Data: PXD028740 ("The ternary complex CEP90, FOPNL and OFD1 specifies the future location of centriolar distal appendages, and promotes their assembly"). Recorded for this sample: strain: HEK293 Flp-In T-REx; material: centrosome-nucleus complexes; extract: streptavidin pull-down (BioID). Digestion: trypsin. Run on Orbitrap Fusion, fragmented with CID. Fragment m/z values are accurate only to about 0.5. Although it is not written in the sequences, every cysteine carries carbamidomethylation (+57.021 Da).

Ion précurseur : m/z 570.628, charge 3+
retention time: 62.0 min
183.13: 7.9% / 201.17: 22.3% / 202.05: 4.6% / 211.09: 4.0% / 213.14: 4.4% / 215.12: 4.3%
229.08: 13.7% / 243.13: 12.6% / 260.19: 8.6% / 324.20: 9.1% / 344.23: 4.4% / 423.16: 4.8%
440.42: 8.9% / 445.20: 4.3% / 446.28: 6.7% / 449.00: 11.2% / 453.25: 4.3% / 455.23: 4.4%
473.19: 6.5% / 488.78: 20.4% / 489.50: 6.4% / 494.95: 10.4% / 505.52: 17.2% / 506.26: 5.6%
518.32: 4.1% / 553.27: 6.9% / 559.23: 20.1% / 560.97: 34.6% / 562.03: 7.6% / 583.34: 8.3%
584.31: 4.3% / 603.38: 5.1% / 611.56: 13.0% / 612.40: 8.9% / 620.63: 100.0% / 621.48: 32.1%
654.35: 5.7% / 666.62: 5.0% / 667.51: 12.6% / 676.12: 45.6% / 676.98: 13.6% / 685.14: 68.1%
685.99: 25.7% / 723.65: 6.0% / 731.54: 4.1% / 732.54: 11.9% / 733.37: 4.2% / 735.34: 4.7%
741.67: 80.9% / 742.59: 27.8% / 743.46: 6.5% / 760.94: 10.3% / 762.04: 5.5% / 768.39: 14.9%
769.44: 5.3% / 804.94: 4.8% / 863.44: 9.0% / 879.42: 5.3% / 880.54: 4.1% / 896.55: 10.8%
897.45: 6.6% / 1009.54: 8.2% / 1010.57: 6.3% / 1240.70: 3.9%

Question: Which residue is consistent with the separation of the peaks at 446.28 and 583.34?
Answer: The interval measures 137.06 and matches histidine (H), residue mass 137.06.

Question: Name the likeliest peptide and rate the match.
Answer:
- EVLETELQNAHGELK	confident, 99%

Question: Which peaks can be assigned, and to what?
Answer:
201.17  a2
211.09  b2-H2O
229.08  b2
243.13  y2-NH3
260.19  y2
324.20  b3-H2O
446.28  y4
449.00  y8^2
453.25  b4-H2O
494.95  y13^3
505.52  y9^2
560.97  y10-H2O^2
583.34  y5
584.31  y5 iso1
611.56  y11-H2O^2
620.63  y11^2
654.35  y6
676.12  y12-H2O^2
685.14  y12^2
732.54  y13-H2O^2
741.67  y13^2
768.39  y7
769.44  y7 iso1
879.42  y8-NH3
896.55  y8
897.45  y8 iso1
1009.54  y9
1010.57  y9 iso1

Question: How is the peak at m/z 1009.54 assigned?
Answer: At m/z 1009.54: y9, corresponding to the last 9 residues (LQNAHGELK), charge 1+.

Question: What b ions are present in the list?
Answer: b2.

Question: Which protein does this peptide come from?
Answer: Coiled-coil domain-containing protein 18 (CCDC18, Q5T9S5), residues 944 to 958.

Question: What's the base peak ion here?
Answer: The ion observed at m/z 620.63 is y11^2. It represents the last 11 residues (TELQNAHGELK), charge 2+.